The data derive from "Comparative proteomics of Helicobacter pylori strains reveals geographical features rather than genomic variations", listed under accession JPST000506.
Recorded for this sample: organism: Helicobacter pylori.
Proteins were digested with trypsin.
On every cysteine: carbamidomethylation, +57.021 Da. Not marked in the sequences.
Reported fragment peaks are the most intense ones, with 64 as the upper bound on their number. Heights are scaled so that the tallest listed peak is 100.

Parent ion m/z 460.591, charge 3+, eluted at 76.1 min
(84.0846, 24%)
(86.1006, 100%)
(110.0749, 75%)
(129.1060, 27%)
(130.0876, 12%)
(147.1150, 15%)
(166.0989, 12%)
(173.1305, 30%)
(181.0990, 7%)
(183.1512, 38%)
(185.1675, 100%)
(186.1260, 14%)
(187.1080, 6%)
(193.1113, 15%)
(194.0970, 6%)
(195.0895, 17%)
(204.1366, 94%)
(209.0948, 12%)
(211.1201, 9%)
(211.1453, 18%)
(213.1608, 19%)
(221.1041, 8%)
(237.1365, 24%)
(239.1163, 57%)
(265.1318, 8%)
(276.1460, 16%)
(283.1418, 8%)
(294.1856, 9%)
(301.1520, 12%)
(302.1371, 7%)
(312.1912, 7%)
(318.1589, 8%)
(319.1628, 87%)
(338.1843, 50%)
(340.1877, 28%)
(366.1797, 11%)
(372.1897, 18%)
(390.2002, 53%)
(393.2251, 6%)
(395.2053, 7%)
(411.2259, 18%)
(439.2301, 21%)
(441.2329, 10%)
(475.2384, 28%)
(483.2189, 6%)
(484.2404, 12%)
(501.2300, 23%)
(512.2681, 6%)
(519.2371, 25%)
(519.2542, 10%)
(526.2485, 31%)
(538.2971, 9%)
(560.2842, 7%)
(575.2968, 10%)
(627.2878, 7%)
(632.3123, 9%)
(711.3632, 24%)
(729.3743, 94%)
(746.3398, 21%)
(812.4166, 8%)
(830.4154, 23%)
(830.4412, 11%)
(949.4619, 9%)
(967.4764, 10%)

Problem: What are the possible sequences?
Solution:
#1 LVTVHTPIEAN(deam)GK: near certain

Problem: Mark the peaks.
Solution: {"147.1150": "y1", "204.1366": "y2", "319.1628": "y3", "390.2002": "y4", "519.2371": "y5", "729.3743": "y7", "830.4154": "y8", "967.4764": "y9", "484.2404": "y9++", "213.1608": "b2", "130.0876": "y1-NH3", "187.1080": "y2-NH3", "301.1520": "y3-H2O", "302.1371": "y3-NH3", "372.1897": "y4-H2O", "501.2300": "y5-H2O", "711.3632": "y7-H2O", "812.4166": "y8-H2O", "949.4619": "y9-H2O", "475.2384": "y9-H2O++", "575.2968": "y11-H2O++", "185.1675": "a2", "183.1512": "internal PI-CO", "211.1201": "internal HT-CO", "211.1453": "internal PI", "221.1041": "internal HT-H2O", "237.1365": "internal VH", "239.1163": "internal HT", "312.1912": "internal TPI", "338.1843": "internal TVH", "340.1877": "internal PIE", "411.2259": "internal PIEA", "439.2301": "internal TVHT", "441.2329": "internal TPIE", "526.2485": "internal PIEAN(deam)"}

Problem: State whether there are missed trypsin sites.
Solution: No missed cleavages.

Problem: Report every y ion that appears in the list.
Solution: y1, y2, y3, y4, y5, y7, y8 and y9.

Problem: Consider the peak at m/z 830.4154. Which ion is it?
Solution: The signal at m/z 830.4154 is annotated y8: the last 8 residues (TPIEANGK), charge 1+.

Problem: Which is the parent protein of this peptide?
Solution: Urease subunit alpha (ureA, P14916, Helicobacter pylori), residues 93 to 105.